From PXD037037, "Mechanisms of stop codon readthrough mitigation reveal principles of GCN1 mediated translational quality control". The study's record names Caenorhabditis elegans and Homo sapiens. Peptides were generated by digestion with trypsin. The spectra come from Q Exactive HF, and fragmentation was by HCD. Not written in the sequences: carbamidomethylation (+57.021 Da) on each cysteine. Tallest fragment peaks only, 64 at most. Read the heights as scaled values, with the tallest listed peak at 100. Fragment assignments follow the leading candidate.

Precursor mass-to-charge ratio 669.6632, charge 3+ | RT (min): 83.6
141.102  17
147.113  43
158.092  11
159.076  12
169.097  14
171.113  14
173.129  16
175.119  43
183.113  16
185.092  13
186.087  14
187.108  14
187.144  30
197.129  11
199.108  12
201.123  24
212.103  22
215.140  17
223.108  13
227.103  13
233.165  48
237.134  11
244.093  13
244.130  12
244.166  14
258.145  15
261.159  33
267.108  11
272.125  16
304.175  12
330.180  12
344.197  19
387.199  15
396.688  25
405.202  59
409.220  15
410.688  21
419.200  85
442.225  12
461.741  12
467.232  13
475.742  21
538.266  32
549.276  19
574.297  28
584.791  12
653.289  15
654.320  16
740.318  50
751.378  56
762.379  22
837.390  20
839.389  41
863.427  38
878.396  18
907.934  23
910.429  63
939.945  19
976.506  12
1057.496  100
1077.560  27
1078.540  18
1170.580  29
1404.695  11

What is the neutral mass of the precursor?
From (m/z − 1.00728) × 3 we get 2005.968 Da.

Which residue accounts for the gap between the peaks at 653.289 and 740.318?
The gap equals 87.029 and corresponds to serine (S), which has a residue mass of 87.032.

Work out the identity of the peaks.
175.119 (y1), 409.220 (y3), 538.266 (y4), 653.289 (y5), 740.318 (y6), 839.389 (y7), 910.429 (y8), 1057.496 (y9), 1170.580 (y10), 654.320 (y11²⁺), 1404.695 (y12), 751.378 (y13²⁺), 939.945 (y16²⁺), 837.390 (b7), 419.200 (b7²⁺), 475.742 (b8²⁺), 549.276 (b9²⁺), 584.791 (b10²⁺), 158.092 (y1-NH3), 410.688 (b7-NH3²⁺), 467.232 (b8-NH3²⁺), 907.934 (b16-H2O²⁺), 169.097 (VS-H2O internal), 171.113 (AV internal), 187.108 (VS internal), 233.165 (LF-CO internal), 258.145 (AVS internal), 261.159 (LF internal)

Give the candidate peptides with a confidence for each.
1) KTEM(+15.99)PPHLFAVSDEAYR [99%]

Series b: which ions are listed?
b7, b8, b9 and b10.

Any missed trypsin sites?
Missed cleavages: 1; C-terminal to K1.

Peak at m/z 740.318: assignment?
Ion y6 is the peak at m/z 740.318: the last 6 residues (SDEAYR), charge 1+.

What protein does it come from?
Myosin-4 (unc-54, P02566, Caenorhabditis elegans), residues 143 to 159.